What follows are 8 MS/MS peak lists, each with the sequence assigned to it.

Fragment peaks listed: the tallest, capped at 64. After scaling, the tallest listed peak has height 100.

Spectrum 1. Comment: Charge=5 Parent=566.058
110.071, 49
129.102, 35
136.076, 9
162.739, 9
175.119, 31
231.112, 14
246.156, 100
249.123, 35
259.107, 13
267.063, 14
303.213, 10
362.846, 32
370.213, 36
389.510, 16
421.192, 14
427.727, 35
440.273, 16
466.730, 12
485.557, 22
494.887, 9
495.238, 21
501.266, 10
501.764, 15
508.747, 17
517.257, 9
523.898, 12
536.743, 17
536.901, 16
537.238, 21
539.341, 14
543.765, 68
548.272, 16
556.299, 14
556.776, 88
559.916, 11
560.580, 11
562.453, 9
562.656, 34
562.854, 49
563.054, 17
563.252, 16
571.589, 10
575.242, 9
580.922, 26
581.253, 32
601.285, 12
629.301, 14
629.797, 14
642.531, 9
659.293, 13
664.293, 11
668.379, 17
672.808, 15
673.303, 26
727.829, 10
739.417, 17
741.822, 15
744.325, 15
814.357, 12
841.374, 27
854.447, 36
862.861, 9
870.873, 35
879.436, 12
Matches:
1. SGGQAERDRDWSHSGNPGASRAGEDAR (highly likely, 90%)
Modified residues: none; Formula: C111H172N44O44
Fragment assignments:
110.071, 49 imm H
129.102, 35 ?
136.076, 9 ?
162.739, 9 ?
175.119, 31 y1
231.112, 14 ?
246.156, 100 y2
249.123, 35 ?
259.107, 13 ?
267.063, 14 ?
303.213, 10 ?
362.846, 32 y11^3+
370.213, 36 ?
389.510, 16 ?
421.192, 14 ?
427.727, 35 ?
440.273, 16 ?
466.730, 12 y9^2+
485.557, 22 ?
494.887, 9 b13^3+
495.238, 21 y10^2+
501.266, 10 ?
501.764, 15 ?
508.747, 17 ?
517.257, 9 ?
523.898, 12 b14^3+
536.743, 17 b10^2+
536.901, 16 ?
537.238, 21 ?
539.341, 14 ?
543.765, 68 y11^2+
548.272, 16 ?
556.299, 14 ?
556.776, 88 ?
559.916, 11 ?
560.580, 11 ?
562.453, 9 precursor-18^5+
562.656, 34 precursor-17^5+
562.854, 49 precursor-17^5+ M+1
563.054, 17 precursor-17^5+ M+2
563.252, 16 precursor-17^5+ M+3
571.589, 10 ?
575.242, 9 ?
580.922, 26 b16^3+
581.253, 32 b16^3+ M+1
601.285, 12 ?
629.301, 14 y13^2+
629.797, 14 y13^2+ M+1
642.531, 9 ?
659.293, 13 ?
664.293, 11 b12-18^2+
668.379, 17 ?
672.808, 15 y14^2+
673.303, 26 b12^2+
727.829, 10 ?
739.417, 17 ?
741.822, 15 b13^2+
744.325, 15 ?
814.357, 12 ?
841.374, 27 ?
854.447, 36 ?
862.861, 9 ?
870.873, 35 b16^2+
879.436, 12 ?

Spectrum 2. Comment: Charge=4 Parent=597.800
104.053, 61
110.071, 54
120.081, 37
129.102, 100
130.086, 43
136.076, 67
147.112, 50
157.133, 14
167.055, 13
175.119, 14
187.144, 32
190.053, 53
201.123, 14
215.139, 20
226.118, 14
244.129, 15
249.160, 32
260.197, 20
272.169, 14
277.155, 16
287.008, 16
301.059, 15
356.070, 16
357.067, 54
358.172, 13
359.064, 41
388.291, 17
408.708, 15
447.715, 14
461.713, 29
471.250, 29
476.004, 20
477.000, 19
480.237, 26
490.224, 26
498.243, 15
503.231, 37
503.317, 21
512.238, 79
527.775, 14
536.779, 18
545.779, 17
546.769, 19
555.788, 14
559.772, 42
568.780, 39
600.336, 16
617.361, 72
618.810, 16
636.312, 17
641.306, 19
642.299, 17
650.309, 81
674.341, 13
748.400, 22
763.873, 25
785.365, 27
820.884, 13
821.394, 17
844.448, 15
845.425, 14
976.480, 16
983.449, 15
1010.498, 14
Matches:
1. (ac)-M(ox)DIRPNHTIYINNMNDKIK (almost certain, 99%)
Modified residues: acetylation on the N-terminus and oxidation on M1; Formula: C102H166N30O32S2
Fragment assignments:
104.053, 61 imm M
110.071, 54 imm H
120.081, 37 ?
129.102, 100 y1-18
130.086, 43 y1-17
136.076, 67 imm Y
147.112, 50 y1
157.133, 14 ?
167.055, 13 ?
175.119, 14 ?
187.144, 32 internal TI-28
190.053, 53 b1
201.123, 14 ?
215.139, 20 internal TI
226.118, 14 ?
244.129, 15 internal DK
249.160, 32 internal IY-28
260.197, 20 y2
272.169, 14 ?
277.155, 16 internal IY
287.008, 16 ?
301.059, 15 ?
356.070, 16 ?
357.067, 54 ?
358.172, 13 internal NDK
359.064, 41 ?
388.291, 17 y3
408.708, 15 ?
447.715, 14 ?
461.713, 29 b7^2+
471.250, 29 ?
476.004, 20 ?
477.000, 19 ?
480.237, 26 y8-17^2+
490.224, 26 ?
498.243, 15 ?
503.231, 37 b8-18^2+
503.317, 21 y4
512.238, 79 b8^2+
527.775, 14 ?
536.779, 18 y9-17^2+
545.779, 17 ?
546.769, 19 ?
555.788, 14 ?
559.772, 42 b9-18^2+
568.780, 39 b9^2+
600.336, 16 y5-17
617.361, 72 y5
618.810, 16 ?
636.312, 17 ?
641.306, 19 b10-18^2+
642.299, 17 ?
650.309, 81 b10^2+
674.341, 13 ?
748.400, 22 y6
763.873, 25 b12^2+
785.365, 27 b6
820.884, 13 ?
821.394, 17 ?
844.448, 15 ?
845.425, 14 y7-17
976.480, 16 y8
983.449, 15 ?
1010.498, 14 ?

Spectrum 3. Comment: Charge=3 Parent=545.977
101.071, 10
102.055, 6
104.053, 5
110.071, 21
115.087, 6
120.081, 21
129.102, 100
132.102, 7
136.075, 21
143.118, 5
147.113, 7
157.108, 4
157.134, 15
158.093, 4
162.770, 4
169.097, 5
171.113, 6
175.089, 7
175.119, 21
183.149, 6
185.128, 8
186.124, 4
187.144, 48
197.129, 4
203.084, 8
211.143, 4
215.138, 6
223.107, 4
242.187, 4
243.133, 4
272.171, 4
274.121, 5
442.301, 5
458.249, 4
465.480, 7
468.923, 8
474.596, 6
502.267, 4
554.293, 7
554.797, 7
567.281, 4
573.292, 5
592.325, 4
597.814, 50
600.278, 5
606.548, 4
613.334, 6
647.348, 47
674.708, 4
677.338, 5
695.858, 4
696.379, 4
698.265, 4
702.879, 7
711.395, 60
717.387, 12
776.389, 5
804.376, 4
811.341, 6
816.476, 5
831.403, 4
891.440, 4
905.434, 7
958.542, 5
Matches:
1. TIKVSYARPSSASIR (highly likely, 90%)
Modified residues: none; Formula: C71H122N22O22
Fragment assignments:
101.071, 10 ?
102.055, 6 ?
104.053, 5 ?
110.071, 21 ?
115.087, 6 ?
120.081, 21 ?
129.102, 100 ?
132.102, 7 ?
136.075, 21 imm Y
143.118, 5 ?
147.113, 7 ?
157.108, 4 y1-18
157.134, 15 ?
158.093, 4 y1-17
162.770, 4 ?
169.097, 5 ?
171.113, 6 ?
175.089, 7 ?
175.119, 21 y1
183.149, 6 ?
185.128, 8 ?
186.124, 4 ?
187.144, 48 a2
197.129, 4 b2-18
203.084, 8 ?
211.143, 4 ?
215.138, 6 b2
223.107, 4 ?
242.187, 4 internal IK
243.133, 4 ?
272.171, 4 ?
274.121, 5 ?
442.301, 5 b4
458.249, 4 ?
465.480, 7 ?
468.923, 8 ?
474.596, 6 y13^3+
502.267, 4 ?
554.293, 7 y10^2+
554.797, 7 y10^2+ M+1
567.281, 4 ?
573.292, 5 ?
592.325, 4 ?
597.814, 50 y11^2+
600.278, 5 ?
606.548, 4 ?
613.334, 6 ?
647.348, 47 y12^2+
674.708, 4 ?
677.338, 5 ?
695.858, 4 ?
696.379, 4 ?
698.265, 4 ?
702.879, 7 y13-17^2+
711.395, 60 y13^2+
717.387, 12 y7
776.389, 5 ?
804.376, 4 ?
811.341, 6 ?
816.476, 5 ?
831.403, 4 ?
891.440, 4 ?
905.434, 7 ?
958.542, 5 ?

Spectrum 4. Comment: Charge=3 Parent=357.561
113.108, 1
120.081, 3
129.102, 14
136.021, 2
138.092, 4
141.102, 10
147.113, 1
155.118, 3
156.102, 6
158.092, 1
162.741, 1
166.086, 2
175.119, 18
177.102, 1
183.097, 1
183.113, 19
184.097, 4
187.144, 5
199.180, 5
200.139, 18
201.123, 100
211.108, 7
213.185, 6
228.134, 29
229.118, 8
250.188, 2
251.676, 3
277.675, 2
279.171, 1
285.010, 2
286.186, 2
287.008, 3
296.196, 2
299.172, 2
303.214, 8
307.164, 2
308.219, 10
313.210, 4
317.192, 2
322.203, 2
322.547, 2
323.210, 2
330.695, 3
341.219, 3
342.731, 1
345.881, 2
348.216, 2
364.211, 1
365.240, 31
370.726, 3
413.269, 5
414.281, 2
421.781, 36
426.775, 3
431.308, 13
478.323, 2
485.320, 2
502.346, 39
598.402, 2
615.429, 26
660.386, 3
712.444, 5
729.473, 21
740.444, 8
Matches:
1. DLINLAKKR (almost certain, 99%)
Modified residues: none; Formula: C47H87N15O13
Fragment assignments:
113.108, 1 ?
120.081, 3 ?
129.102, 14 ?
136.021, 2 ?
138.092, 4 ?
141.102, 10 ?
147.113, 1 ?
155.118, 3 ?
156.102, 6 ?
158.092, 1 y1-17
162.741, 1 ?
166.086, 2 ?
175.119, 18 y1
177.102, 1 ?
183.097, 1 ?
183.113, 19 ?
184.097, 4 ?
187.144, 5 ?
199.180, 5 ?
200.139, 18 internal AK
201.123, 100 a2
211.108, 7 b2-18
213.185, 6 ?
228.134, 29 internal IN
229.118, 8 b2
250.188, 2 ?
251.676, 3 y4^2+
277.675, 2 ?
279.171, 1 ?
285.010, 2 ?
286.186, 2 y2-17
287.008, 3 ?
296.196, 2 ?
299.172, 2 internal NLA
303.214, 8 y2
307.164, 2 ?
308.219, 10 y5^2+
313.210, 4 ?
317.192, 2 ?
322.203, 2 ?
322.547, 2 ?
323.210, 2 ?
330.695, 3 ?
341.219, 3 internal LIN
342.731, 1 ?
345.881, 2 ?
348.216, 2 ?
364.211, 1 ?
365.240, 31 y6^2+
370.726, 3 ?
413.269, 5 y7-17^2+
414.281, 2 y3-17
421.781, 36 y7^2+
426.775, 3 ?
431.308, 13 y3
478.323, 2 y8^2+
485.320, 2 y4-17
502.346, 39 y4
598.402, 2 y5-17
615.429, 26 y5
660.386, 3 ?
712.444, 5 y6-17
729.473, 21 y6
740.444, 8 ?

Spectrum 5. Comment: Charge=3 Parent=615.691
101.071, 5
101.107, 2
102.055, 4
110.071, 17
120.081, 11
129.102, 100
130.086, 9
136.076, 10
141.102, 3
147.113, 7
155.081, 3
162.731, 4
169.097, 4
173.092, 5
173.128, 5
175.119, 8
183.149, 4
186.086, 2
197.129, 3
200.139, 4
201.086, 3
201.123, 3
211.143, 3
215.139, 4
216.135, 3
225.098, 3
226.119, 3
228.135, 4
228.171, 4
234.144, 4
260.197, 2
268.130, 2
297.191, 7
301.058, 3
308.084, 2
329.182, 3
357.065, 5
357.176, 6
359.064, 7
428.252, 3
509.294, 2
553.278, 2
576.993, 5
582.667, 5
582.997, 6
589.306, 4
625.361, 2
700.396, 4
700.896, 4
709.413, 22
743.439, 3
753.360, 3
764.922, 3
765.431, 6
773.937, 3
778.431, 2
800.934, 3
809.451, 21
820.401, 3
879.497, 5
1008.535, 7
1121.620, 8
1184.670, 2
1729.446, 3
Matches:
1. VKAEPAKIEAFRASLSK (almost certain, 99%)
Modified residues: none; Formula: C83H141N23O24
Fragment assignments:
101.071, 5 ?
101.107, 2 imm K
102.055, 4 imm E
110.071, 17 ?
120.081, 11 imm F
129.102, 100 y1-18
130.086, 9 y1-17
136.076, 10 ?
141.102, 3 b3-18^2+
147.113, 7 y1
155.081, 3 ?
162.731, 4 ?
169.097, 4 ?
173.092, 5 ?
173.128, 5 ?
175.119, 8 ?
183.149, 4 ?
186.086, 2 ?
197.129, 3 ?
200.139, 4 ?
201.086, 3 ?
201.123, 3 ?
211.143, 3 b2-17
215.139, 4 ?
216.135, 3 y2-18
225.098, 3 ?
226.119, 3 ?
228.135, 4 ?
228.171, 4 b2
234.144, 4 y2
260.197, 2 ?
268.130, 2 ?
297.191, 7 internal PAK
301.058, 3 ?
308.084, 2 ?
329.182, 3 internal KAE
357.065, 5 ?
357.176, 6 ?
359.064, 7 ?
428.252, 3 b4
509.294, 2 ?
553.278, 2 ?
576.993, 5 ?
582.667, 5 y16^3+
582.997, 6 y16^3+ M+1
589.306, 4 ?
625.361, 2 y11^2+
700.396, 4 y13-18^2+
700.896, 4 y13-17^2+
709.413, 22 y13^2+
743.439, 3 ?
753.360, 3 ?
764.922, 3 y14-18^2+
765.431, 6 y14-17^2+
773.937, 3 y14^2+
778.431, 2 ?
800.934, 3 y15-17^2+
809.451, 21 y15^2+
820.401, 3 ?
879.497, 5 y8
1008.535, 7 y9
1121.620, 8 y10
1184.670, 2 b11
1729.446, 3 ?

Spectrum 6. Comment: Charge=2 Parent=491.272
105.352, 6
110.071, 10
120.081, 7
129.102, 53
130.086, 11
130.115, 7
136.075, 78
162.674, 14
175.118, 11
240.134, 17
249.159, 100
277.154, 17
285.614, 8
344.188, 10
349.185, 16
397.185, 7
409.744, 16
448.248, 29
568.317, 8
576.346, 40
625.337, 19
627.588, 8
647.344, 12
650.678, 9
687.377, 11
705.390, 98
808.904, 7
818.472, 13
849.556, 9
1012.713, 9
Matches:
1. YIEKVSSR (almost certain, 99%)
Modified residues: none; Formula: C43H72N12O14
Fragment assignments:
105.352, 6 ?
110.071, 10 ?
120.081, 7 ?
129.102, 53 ?
130.086, 11 ?
130.115, 7 ?
136.075, 78 imm Y
162.674, 14 ?
175.118, 11 y1
240.134, 17 ?
249.159, 100 a2
277.154, 17 b2
285.614, 8 ?
344.188, 10 y6-18^2+
349.185, 16 y3
397.185, 7 ?
409.744, 16 y7^2+
448.248, 29 y4
568.317, 8 ?
576.346, 40 y5
625.337, 19 ?
627.588, 8 ?
647.344, 12 ?
650.678, 9 ?
687.377, 11 y6-18
705.390, 98 y6
808.904, 7 ?
818.472, 13 y7
849.556, 9 ?
1012.713, 9 ?

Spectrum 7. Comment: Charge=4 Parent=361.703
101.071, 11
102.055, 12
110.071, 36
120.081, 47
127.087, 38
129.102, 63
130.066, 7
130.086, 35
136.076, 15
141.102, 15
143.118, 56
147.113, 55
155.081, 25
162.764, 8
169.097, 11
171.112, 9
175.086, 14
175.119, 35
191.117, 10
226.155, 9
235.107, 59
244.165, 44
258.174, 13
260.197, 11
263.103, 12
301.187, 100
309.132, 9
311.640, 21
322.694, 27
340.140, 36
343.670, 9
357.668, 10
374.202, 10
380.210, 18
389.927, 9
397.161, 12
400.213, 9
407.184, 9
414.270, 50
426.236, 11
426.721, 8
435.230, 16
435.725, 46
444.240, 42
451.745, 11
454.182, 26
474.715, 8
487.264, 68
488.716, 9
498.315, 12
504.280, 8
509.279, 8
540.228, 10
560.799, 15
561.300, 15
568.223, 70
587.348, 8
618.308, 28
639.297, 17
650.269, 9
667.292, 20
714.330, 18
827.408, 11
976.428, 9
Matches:
1. KSDLIQDEALRR (highly likely, 90%)
Modified residues: none; Formula: C60H106N20O21
Fragment assignments:
101.071, 11 imm Q
102.055, 12 imm E
110.071, 36 ?
120.081, 47 ?
127.087, 38 ?
129.102, 63 ?
130.066, 7 ?
130.086, 35 ?
136.076, 15 ?
141.102, 15 ?
143.118, 56 ?
147.113, 55 ?
155.081, 25 ?
162.764, 8 ?
169.097, 11 ?
171.112, 9 ?
175.086, 14 ?
175.119, 35 y1
191.117, 10 ?
226.155, 9 ?
235.107, 59 ?
244.165, 44 ?
258.174, 13 y4^2+
260.197, 11 ?
263.103, 12 ?
301.187, 100 ?
309.132, 9 ?
311.640, 21 ?
322.694, 27 y5^2+
340.140, 36 ?
343.670, 9 ?
357.668, 10 ?
374.202, 10 ?
380.210, 18 y6^2+
389.927, 9 ?
397.161, 12 ?
400.213, 9 ?
407.184, 9 ?
414.270, 50 ?
426.236, 11 b4-18
426.721, 8 ?
435.230, 16 y7-18^2+
435.725, 46 y7-17^2+
444.240, 42 b4
451.745, 11 ?
454.182, 26 ?
474.715, 8 ?
487.264, 68 ?
488.716, 9 ?
498.315, 12 y4-17
504.280, 8 ?
509.279, 8 ?
540.228, 10 ?
560.799, 15 ?
561.300, 15 ?
568.223, 70 ?
587.348, 8 ?
618.308, 28 ?
639.297, 17 ?
650.269, 9 ?
667.292, 20 ?
714.330, 18 ?
827.408, 11 ?
976.428, 9 ?

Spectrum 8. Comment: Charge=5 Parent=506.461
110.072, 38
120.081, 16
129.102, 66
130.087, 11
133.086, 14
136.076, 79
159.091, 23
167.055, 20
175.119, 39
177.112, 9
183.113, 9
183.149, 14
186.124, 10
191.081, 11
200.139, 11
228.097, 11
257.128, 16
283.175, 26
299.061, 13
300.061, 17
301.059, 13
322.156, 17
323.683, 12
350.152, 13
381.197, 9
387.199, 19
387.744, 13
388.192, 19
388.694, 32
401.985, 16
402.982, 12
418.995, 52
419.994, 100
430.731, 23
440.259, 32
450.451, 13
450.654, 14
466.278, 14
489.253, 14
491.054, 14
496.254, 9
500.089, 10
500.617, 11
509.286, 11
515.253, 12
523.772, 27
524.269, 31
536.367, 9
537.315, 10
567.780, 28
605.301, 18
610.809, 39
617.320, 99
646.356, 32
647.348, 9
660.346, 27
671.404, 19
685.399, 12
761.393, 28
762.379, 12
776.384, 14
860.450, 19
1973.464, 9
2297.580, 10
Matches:
1. LRHKEPGSGSGGGVYWVDSQQKR (highly likely, 90%)
Modified residues: none; Formula: C109H170N36O34
Fragment assignments:
110.072, 38 imm H
120.081, 16 ?
129.102, 66 ?
130.087, 11 ?
133.086, 14 ?
136.076, 79 imm Y
159.091, 23 imm W
167.055, 20 ?
175.119, 39 y1
177.112, 9 ?
183.113, 9 ?
183.149, 14 ?
186.124, 10 ?
191.081, 11 ?
200.139, 11 ?
228.097, 11 ?
257.128, 16 ?
283.175, 26 ?
299.061, 13 ?
300.061, 17 ?
301.059, 13 ?
322.156, 17 ?
323.683, 12 y5^2+
350.152, 13 ?
381.197, 9 y6^2+
387.199, 19 ?
387.744, 13 ?
388.192, 19 ?
388.694, 32 ?
401.985, 16 ?
402.982, 12 ?
418.995, 52 ?
419.994, 100 ?
430.731, 23 y7^2+
440.259, 32 ?
450.451, 13 ?
450.654, 14 ?
466.278, 14 ?
489.253, 14 ?
491.054, 14 ?
496.254, 9 ?
500.089, 10 ?
500.617, 11 ?
509.286, 11 ?
515.253, 12 y8-17^2+
523.772, 27 y8^2+
524.269, 31 y8^2+ M+1
536.367, 9 ?
537.315, 10 ?
567.780, 28 ?
605.301, 18 y9^2+
610.809, 39 b13^2+
617.320, 99 ?
646.356, 32 y5
647.348, 9 ?
660.346, 27 b14^2+
671.404, 19 ?
685.399, 12 ?
761.393, 28 y6
762.379, 12 ?
776.384, 14 ?
860.450, 19 y7
1973.464, 9 ?
2297.580, 10 ?

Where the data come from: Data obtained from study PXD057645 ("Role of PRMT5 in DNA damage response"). The material is from Homo sapiens. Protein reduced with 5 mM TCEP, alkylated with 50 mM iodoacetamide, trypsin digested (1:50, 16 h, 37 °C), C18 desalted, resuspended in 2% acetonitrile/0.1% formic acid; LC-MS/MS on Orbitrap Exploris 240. The proteins underwent trypsin digestion. Fragmentation was carried out by HCD, with Orbitrap Exploris 240 as the instrument.